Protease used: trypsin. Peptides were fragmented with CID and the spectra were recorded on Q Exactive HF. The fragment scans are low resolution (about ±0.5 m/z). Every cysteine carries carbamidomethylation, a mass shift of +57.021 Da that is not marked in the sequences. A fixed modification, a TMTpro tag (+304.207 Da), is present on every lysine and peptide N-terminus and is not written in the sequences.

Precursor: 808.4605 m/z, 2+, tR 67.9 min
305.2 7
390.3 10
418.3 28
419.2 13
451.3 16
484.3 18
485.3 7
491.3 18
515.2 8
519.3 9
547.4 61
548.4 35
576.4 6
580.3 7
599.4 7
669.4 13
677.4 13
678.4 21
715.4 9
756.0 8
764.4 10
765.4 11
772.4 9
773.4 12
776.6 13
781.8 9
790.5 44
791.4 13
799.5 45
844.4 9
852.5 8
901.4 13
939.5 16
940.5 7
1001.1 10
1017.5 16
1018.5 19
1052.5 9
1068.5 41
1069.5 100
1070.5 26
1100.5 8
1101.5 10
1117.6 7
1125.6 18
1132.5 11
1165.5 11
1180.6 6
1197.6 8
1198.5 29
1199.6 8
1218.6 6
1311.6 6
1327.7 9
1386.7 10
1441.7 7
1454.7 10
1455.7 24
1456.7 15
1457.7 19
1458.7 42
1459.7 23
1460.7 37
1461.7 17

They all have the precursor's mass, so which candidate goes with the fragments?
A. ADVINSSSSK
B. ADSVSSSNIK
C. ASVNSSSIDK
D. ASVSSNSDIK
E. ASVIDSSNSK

B
Matching the b and y ions to the spectrum gives 5 for A, 11 for B, 3 for C, 4 for D and 3 for E.

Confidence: 0.99
Peak annotations: 451.3 [y1]; 491.3 [b2]; 547.4 [y2-NH3]; 677.4 [b4]; 678.4 [y3]; 764.4 [b5]; 765.4 [y4]; 799.5 [parent-H2O^2]; 852.5 [y5]; 939.5 [y6]; 940.5 [y6 13C]; 1052.5 [b8]; 1125.6 [y8]; 1165.5 [b9]